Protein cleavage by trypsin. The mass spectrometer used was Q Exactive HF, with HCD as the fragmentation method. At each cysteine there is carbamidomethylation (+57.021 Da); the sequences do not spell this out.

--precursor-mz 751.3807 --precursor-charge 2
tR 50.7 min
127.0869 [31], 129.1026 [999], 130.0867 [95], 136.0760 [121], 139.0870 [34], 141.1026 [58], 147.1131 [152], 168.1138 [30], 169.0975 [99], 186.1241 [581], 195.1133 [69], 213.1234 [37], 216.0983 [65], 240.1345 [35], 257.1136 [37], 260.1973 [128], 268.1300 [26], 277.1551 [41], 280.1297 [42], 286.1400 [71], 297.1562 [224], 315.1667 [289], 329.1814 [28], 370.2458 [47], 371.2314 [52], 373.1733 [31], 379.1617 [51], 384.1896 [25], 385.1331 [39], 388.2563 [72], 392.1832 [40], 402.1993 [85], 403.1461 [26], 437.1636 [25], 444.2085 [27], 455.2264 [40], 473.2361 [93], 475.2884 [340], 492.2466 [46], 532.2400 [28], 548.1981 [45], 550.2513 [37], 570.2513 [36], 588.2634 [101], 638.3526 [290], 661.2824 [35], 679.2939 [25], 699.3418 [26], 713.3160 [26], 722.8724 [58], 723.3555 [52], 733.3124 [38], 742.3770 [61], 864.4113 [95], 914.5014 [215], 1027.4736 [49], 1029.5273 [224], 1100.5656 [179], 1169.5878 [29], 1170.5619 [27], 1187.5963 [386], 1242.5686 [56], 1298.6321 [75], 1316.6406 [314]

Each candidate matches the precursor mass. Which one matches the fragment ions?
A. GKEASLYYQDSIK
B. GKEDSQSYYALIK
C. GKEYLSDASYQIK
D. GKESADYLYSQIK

Answer: D
b and y ions that find a matching peak: 10 for A, 8 for B, 11 for C and 19 for D.

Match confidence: secure, 99%
Peak identities: y1-H2O = 129.10; y1-NH3 = 130.09; Y immonium = 136.08; y1 = 147.11; b2-H2O = 168.11; b2-NH3 = 169.10; b2 = 186.12; internal SQ = 216.10; y2 = 260.20; internal YL = 277.16; b3-H2O = 297.16; b3 = 315.17; internal SQI = 329.18; y3-H2O = 370.25; y3-NH3 = 371.23; internal YSQ = 379.16; b4-H2O = 384.19; y3 = 388.26; internal DYL = 392.18; b4 = 402.20; internal ESAD = 403.15; b5-H2O = 455.23; b5 = 473.24; y4 = 475.29; internal LYSQ = 492.25; b6-H2O = 570.25; b6 = 588.26; y5 = 638.35; y12 2+ = 722.87; b7-H2O = 733.31; precursor-H2O 2+ = 742.38; b8 = 864.41; y7 = 914.50; b9 = 1027.47; y8 = 1029.53; y9 = 1100.57; y10-H2O = 1169.59; y10-NH3 = 1170.56; y10 = 1187.60; b11 = 1242.57; y11-H2O = 1298.63; y11 = 1316.64